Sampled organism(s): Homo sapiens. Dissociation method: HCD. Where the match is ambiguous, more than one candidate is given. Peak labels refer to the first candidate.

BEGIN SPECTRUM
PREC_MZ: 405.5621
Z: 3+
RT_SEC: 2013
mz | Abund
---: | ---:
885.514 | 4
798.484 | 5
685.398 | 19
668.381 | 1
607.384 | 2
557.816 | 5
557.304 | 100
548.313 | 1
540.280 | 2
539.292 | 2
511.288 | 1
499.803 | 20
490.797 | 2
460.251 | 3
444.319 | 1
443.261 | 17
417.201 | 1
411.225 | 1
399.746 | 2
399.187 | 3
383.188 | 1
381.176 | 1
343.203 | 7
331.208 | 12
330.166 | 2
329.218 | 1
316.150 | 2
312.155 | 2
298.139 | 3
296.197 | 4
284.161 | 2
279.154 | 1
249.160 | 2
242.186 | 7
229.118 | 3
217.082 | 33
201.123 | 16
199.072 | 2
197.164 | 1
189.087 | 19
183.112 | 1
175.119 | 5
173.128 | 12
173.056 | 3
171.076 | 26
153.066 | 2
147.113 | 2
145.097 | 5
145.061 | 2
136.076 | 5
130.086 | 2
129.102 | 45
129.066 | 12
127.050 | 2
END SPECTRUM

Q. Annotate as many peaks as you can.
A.
173.128  int IS-CO
175.119  y1
183.112  int IS-H2O
189.087  a2
199.072  b2-H2O
201.123  int IS
217.082  b2
229.118  int DI
242.186  int IK
279.154  y5++
298.139  int DIS-H2O
312.155  b3-H2O
316.150  int DIS
329.218  int SIK
330.166  b3
331.208  y3
343.203  y6++
399.187  b4-H2O
399.746  y7++
417.201  b4
443.261  y8++
460.251  y4
490.797  y9-H2O++
499.803  y9++
539.292  y5-H2O
540.280  y5-NH3
548.313  y10-H2O++
557.304  y5
685.398  y6
798.484  y7
885.514  y8

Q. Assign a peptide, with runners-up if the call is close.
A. TDISIKPEGVR (0.99)

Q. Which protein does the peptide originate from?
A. Reticulon-1 (RTN1, Q16799), residues 227 to 237.

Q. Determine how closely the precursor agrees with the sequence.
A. The expected m/z is 405.5628, making the error -1.8 ppm.

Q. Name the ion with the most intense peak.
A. At m/z 557.304: y5, corresponding to the last 5 residues (PEGVR), charge 1+.